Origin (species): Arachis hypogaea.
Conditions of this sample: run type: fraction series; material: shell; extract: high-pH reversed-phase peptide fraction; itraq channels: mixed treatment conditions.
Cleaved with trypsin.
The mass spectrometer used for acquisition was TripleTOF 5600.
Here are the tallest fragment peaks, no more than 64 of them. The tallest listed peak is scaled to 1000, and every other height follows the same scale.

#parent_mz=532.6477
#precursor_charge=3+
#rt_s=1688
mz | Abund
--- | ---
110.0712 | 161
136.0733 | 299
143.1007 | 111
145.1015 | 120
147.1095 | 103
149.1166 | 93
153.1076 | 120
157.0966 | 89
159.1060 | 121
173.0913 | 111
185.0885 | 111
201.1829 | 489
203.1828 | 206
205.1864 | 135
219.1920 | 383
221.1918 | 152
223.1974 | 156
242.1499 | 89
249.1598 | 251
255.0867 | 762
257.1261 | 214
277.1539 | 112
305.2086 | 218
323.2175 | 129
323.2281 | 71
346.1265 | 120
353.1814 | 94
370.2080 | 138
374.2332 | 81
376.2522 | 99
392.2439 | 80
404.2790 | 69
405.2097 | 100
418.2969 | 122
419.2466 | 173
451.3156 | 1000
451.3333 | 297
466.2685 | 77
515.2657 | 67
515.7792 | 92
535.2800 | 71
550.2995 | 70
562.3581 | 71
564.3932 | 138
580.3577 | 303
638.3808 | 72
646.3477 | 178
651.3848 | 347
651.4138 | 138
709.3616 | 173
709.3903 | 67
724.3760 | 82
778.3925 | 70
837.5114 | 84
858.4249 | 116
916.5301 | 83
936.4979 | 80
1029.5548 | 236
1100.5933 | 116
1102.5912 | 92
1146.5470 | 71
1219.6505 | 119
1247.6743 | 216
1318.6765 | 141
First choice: YIQQLLSVAEK(itraq8) (confidence 99%)
PTMs: an iTRAQ 8-plex tag on K11 | Molecular formula: C66[13C]7H122N17[15N]O21 | Calculated mass: 1594.9237 Da | Intensity explained: 31% | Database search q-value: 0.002 | Order taken from the database: Y1-I2, Q4-L5, S7-A9
Assignments:
451.3156: y1
580.3577: y2
419.2466: y5++
277.1539: b2
405.2097: b3
646.3477: b5
562.3581: y2-H2O
651.3848: y9-H2O++
515.2657: b4-H2O
249.1598: a2
370.2080: IQQ internal
136.0733: imm Y
305.2086: whole tag